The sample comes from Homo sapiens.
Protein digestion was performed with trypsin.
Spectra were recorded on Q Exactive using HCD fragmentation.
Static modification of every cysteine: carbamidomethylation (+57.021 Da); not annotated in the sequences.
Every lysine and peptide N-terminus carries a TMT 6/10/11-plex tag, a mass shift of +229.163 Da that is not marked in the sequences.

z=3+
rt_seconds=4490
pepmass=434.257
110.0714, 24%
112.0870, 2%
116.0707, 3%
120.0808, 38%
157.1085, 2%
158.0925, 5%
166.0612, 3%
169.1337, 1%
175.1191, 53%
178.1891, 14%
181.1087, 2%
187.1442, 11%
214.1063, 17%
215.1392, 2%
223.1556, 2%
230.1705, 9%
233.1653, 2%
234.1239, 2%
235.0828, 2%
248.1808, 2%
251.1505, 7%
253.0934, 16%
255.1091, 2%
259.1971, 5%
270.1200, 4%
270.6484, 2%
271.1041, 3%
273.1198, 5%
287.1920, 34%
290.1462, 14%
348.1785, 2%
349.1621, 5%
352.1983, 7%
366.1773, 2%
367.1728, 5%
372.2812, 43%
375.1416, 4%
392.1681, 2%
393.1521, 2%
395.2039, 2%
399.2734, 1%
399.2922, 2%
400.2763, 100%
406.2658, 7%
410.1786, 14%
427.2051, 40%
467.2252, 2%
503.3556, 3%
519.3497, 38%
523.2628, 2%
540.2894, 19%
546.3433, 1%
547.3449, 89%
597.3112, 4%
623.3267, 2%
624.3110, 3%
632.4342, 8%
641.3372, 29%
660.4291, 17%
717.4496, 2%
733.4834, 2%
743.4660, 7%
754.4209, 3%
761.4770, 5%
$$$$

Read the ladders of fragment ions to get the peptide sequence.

Precursor (3+) at m/z 434.257: neutral mass 1299.749 Da.

Start at 19.018 (water plus a proton) and follow the y series from the C-terminus:
y1 175.1191: +156.1013 = R
y2 290.1462: +115.0271 = D
y3 427.2051: +137.0589 = H
y4 540.2894: +113.0843 = L/I
y5 641.3372: +101.0478 = T
y6 754.4209: +113.0837 = L/I
Step from the final y ion to the whole peptide (MH+): 546.34 = a stretch of undetermined residues

b ions read from the N-terminal end; the starting point is a proton (1.007):
b1 287.1920: +286.1847 = G with the terminal +229.16
b2 400.2763: +113.0843 = L/I
b3 547.3449: +147.0686 = F
b4 660.4291: +113.0842 = L/I
b5 761.4770: +101.0479 = T

Sequence matched: GLFITIHDR (theoretical mass 1299.750 Da). Note that the steps do not separate L from I.

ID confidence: 0.99
Fragment ions:
ion	m/z
y1	175.1191
y2	290.1462
y3	427.2051
y3++	214.1063
y4	540.2894
y4++	270.6484
y5	641.3372
y6	754.4209
b1	287.1920
b2	400.2763
b3	547.3449
b4	660.4291
b5	761.4770
y1-H2O	157.1085
y1-NH3	158.0925
y2-NH3	273.1198
y3-NH3	410.1786
y4-NH3	523.2628
y5-H2O	623.3267
y5-NH3	624.3110
b5-H2O	743.4660
a1	259.1971
a2	372.2812
a3	519.3497
a4	632.4342
a5	733.4834
internal IT-CO	187.1442
internal IT	215.1392
internal IH-CO	223.1556
internal IH	251.1505
internal HD	253.0934
internal TIH	352.1983
internal IHD	366.1773
internal TIHD	467.2252
imm. H	110.0714
imm. R-NH3	112.0870
imm. F	120.0808
cleaved tag	230.1705